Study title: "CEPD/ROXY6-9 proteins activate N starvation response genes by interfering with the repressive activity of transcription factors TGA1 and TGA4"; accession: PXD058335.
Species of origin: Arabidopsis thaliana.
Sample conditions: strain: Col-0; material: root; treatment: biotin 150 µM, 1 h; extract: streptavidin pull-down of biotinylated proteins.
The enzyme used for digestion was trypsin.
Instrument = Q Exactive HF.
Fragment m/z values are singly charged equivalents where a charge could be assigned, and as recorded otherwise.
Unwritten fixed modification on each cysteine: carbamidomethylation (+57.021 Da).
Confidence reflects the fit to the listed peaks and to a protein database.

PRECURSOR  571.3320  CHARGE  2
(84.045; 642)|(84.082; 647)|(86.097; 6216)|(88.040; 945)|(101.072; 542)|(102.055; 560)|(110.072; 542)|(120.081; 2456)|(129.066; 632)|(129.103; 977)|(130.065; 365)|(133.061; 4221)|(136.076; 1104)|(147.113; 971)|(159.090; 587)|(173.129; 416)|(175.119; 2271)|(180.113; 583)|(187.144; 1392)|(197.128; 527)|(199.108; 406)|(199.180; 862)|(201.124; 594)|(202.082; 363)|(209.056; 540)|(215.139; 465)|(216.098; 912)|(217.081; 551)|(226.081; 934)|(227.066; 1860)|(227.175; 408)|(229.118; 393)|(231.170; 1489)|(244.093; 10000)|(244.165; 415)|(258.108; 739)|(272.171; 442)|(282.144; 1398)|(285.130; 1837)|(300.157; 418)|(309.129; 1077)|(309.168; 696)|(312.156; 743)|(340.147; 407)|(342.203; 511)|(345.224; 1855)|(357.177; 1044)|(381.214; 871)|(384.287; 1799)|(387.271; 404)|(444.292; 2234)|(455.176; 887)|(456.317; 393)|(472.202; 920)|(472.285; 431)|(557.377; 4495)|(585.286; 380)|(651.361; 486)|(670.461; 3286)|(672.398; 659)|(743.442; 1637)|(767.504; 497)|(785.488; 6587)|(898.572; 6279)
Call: DQLDILVAVR (99%)
Chemical formula: C50H88N14O16
Theoretical neutral mass: 1140.6503 Da
Backbone bonds with an ion: 7 of 9
Species: Arabidopsis thaliana
Measured neutral mass: 1140.649 Da
Identified fragments: 84.045 (Imm-Q-NH3) | 86.097 (Imm-L/I) | 88.040 (a1) | 101.072 (Imm-Q) | 175.119 (y1) | 199.180 (int(IL-CO)) | 201.124 (int(LD-CO)) | 216.098 (a2) | 226.081 (b2-H2O) | 227.066 (b2-NH3) | 227.175 (int(IL)) | 229.118 (int(LD)) | 244.093 (b2) | 340.147 (b3-NH3) | 342.203 (int(LDI)) | 345.224 (y3) | 357.177 (b3) | 444.292 (y4) | 455.176 (b4-NH3) | 472.202 (b4) | 557.377 (y5) | 585.286 (b5) | 670.461 (y6) | 785.488 (y7) | 898.572 (y8)